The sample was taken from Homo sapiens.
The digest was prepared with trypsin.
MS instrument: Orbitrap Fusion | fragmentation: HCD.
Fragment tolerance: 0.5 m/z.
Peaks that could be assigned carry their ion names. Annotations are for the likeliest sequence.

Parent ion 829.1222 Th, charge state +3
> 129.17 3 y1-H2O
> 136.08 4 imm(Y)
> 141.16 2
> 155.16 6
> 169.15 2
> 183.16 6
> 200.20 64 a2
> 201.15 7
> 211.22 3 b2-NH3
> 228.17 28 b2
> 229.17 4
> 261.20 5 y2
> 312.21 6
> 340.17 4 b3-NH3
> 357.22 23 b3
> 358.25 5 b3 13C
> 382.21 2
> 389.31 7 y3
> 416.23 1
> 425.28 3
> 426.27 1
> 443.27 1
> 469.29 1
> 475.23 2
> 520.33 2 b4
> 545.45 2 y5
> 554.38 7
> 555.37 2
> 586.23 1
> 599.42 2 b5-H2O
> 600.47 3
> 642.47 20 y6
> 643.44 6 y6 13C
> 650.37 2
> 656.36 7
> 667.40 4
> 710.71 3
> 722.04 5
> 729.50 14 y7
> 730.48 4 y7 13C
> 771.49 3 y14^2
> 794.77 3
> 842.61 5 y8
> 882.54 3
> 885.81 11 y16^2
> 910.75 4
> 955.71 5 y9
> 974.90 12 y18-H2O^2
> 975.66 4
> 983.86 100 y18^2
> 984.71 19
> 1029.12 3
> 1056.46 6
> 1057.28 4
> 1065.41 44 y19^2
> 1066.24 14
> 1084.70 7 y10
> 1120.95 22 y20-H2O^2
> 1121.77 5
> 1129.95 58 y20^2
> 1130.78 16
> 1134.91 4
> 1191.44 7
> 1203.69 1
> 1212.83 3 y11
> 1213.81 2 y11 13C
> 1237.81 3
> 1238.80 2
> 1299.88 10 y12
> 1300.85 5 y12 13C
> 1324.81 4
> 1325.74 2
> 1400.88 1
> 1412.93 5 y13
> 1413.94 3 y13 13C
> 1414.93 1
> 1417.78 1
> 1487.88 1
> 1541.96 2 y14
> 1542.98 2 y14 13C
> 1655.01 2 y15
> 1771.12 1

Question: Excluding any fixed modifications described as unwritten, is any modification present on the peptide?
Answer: None.

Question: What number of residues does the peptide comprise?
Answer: A total of 22 residues.

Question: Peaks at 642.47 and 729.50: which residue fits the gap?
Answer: A residue mass of 87.03, that of serine (S), matches the observed gap of 87.03.

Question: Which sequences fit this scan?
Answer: NIEYPVDLEISKELLSPGVKNK
Estimated probability: 99%

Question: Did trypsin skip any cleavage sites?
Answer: The chain stayed uncut after K12 and K20, which makes 2.

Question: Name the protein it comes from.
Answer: Ubiquitin carboxyl-terminal hydrolase 10 (USP10, Q14694), residues 703 to 724.

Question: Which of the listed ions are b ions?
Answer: b2, b3 and b4.